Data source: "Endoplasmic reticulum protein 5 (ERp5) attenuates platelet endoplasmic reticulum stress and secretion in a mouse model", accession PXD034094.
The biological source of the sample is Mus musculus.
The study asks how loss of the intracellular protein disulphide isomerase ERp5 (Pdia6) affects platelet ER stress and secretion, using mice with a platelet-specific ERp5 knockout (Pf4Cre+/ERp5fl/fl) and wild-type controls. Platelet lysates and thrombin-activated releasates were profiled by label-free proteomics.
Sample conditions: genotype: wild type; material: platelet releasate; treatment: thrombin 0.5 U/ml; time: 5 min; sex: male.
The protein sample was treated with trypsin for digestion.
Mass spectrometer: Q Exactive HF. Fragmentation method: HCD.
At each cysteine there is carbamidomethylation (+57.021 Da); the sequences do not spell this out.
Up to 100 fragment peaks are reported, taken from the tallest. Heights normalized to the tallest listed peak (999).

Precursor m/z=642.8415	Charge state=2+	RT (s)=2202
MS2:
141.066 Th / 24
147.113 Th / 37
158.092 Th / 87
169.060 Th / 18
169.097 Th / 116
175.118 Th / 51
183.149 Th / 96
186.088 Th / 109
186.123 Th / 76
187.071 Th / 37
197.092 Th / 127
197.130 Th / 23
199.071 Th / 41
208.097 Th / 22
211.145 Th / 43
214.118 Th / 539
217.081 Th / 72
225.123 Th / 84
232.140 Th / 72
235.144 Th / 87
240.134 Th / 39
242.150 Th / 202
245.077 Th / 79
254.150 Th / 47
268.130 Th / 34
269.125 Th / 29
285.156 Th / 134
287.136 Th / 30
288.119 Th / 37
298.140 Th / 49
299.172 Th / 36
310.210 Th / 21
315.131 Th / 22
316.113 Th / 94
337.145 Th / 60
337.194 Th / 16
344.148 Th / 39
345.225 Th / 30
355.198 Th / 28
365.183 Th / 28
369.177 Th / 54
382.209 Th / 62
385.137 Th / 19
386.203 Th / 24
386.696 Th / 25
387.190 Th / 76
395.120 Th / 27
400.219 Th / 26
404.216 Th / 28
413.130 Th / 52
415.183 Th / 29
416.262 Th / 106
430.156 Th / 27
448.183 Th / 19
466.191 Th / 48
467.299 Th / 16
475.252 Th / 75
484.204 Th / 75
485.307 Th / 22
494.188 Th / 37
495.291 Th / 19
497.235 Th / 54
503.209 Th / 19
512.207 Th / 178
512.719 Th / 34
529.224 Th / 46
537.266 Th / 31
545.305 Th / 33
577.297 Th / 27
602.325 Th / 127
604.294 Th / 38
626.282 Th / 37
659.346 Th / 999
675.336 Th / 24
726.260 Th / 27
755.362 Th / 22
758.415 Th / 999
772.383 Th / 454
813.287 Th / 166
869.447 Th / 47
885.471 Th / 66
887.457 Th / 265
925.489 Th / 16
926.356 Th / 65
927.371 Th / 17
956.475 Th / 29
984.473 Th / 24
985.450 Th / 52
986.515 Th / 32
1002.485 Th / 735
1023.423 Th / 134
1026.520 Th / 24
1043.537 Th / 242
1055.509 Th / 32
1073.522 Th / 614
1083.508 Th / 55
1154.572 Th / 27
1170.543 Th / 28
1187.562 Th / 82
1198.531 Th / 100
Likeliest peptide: LQGTLPAEAQEK
Assignment confidence: high, 99%
PTMs: none | Mass error: -2.9 ppm | Intensity explained: 17% | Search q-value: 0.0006 | Species: Mus musculus | Neutral mass: 1283.668 Da
Fragment ions:
y1 147.113
y3 404.216
y4 475.252
y5 604.294
y6 675.336
y7 772.383
y7++ 386.696
y8 885.471
y9 986.515
y10 1043.537
b2 242.150
b3 299.172
b4 400.219
y3-H2O 386.203
y3-NH3 387.190
y7-NH3 755.362
y10-NH3 1026.520
y11-NH3 1154.572
y11-H2O++ 577.297
b2-NH3 225.123
b4-H2O 382.209
b5-H2O 495.291
Apparently also in the isolation window: VNADEVGGEALGR (2+, m/z 643.82): y1 175.118, b2 214.118, y2 232.140, b3 285.156, y3 345.225, y4 416.262, b5 529.224, y5 545.305, y6 602.325, y7 659.346, y8 758.415, y9 887.457, y10 1002.485, y11 1073.522, y12 1187.562